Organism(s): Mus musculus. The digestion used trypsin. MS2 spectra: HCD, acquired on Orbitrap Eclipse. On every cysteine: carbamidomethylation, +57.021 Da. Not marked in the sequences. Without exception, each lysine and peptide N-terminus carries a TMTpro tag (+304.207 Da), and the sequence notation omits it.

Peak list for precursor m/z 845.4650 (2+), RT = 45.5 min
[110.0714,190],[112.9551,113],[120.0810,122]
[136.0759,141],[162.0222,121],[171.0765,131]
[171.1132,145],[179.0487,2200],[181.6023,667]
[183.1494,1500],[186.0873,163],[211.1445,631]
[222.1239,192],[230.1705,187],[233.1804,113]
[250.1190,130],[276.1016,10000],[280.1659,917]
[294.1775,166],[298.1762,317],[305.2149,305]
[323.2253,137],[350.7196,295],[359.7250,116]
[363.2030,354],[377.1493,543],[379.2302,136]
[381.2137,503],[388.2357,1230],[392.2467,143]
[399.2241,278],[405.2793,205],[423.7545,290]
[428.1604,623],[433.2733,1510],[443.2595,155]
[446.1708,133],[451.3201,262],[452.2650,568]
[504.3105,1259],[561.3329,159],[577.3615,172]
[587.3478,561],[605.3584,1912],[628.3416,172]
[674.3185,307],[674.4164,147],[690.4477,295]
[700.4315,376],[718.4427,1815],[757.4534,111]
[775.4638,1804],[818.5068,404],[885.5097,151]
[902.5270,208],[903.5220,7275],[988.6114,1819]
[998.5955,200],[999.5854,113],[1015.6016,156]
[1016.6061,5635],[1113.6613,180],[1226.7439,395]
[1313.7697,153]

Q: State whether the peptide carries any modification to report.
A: None.

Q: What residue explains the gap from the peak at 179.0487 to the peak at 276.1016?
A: The spacing of 97.0529 matches proline (P), whose residue mass is 97.0528.

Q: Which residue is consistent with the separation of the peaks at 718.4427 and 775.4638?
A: Measured gap 57.0211 versus residue mass 57.0215: a match to glycine (G).

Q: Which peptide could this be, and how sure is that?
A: QATLGAGLPISTPC
How sure: 99%
Other possibilities: -

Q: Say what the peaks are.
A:
171.1132  internal LG
179.0487  y1
183.1494  internal LP-CO
186.0873  internal GAG
211.1445  internal LP
276.1016  y2
280.1659  internal PIS-H2O
298.1762  internal PIS
305.2149  tag ion
377.1493  y3
399.2241  internal PIST
405.2793  a1
433.2733  b1
446.1708  y4-H2O
504.3105  b2
577.3615  a3
587.3478  b3-H2O
605.3584  b3
674.3185  y6
690.4477  a4
700.4315  b4-H2O
718.4427  b4
757.4534  b5-H2O
775.4638  b5
885.5097  b7-H2O
903.5220  b7
988.6114  a8
998.5955  b8-H2O
999.5854  b8-NH3
1016.6061  b8
1113.6613  b9
1226.7439  b10
1313.7697  b11

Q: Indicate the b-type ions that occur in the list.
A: b1, b2, b3, b4, b5, b7, b8, b9, b10 and b11.

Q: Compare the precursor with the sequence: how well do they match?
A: The deviation from the calculated m/z of 845.4619 is +3.7 ppm.